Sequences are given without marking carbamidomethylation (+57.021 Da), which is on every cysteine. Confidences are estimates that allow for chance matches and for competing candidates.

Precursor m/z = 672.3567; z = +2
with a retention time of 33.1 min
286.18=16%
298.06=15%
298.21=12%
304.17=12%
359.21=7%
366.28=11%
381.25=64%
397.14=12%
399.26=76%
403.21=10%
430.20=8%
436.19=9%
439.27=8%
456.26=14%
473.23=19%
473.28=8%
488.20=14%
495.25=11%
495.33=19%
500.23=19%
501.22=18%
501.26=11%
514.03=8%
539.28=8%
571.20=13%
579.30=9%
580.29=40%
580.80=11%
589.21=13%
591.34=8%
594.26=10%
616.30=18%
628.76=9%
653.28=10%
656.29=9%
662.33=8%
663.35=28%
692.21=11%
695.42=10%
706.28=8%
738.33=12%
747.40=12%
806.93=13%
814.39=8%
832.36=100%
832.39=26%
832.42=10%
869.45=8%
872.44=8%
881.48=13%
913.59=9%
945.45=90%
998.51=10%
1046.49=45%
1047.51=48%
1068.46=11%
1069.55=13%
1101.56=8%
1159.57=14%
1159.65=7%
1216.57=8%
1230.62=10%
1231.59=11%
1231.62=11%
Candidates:
1. IAITIGDDVSDPK (0.90)
Elemental formula: C58H98N14O22; Calculated mass: 1342.6980 Da; Intensity explained: 45%; Bonds covered: 5 of 12; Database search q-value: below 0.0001; Protein: Leu/Ile/Val-binding protein homolog 1 (BruAb1_1767, Q57B99); Protein positions: 66-78; Protein's organism: Brucella abortus; Measured neutral mass: 1342.699 Da; Order not fixed by the main ion series: G6-K13
Peak annotations:
298.21,b3
381.25,b4-H2O
399.26,b4
473.23,y9(2+)
580.29,y11(2+)
663.35,parent-H2O(2+)
832.36,y8
945.45,y9
1046.49,y10
1159.57,y11
1230.62,y12
1231.62,y12+i

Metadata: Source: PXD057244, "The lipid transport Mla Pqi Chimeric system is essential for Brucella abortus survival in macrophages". The material is from Brucella abortus. Experimental condition: material: cell lysate; extract: Strep-tag affinity pull-down of MpcA (MagStrep XT beads). Protein cleavage by trypsin. The mass spectrometer was timsTOF Pro.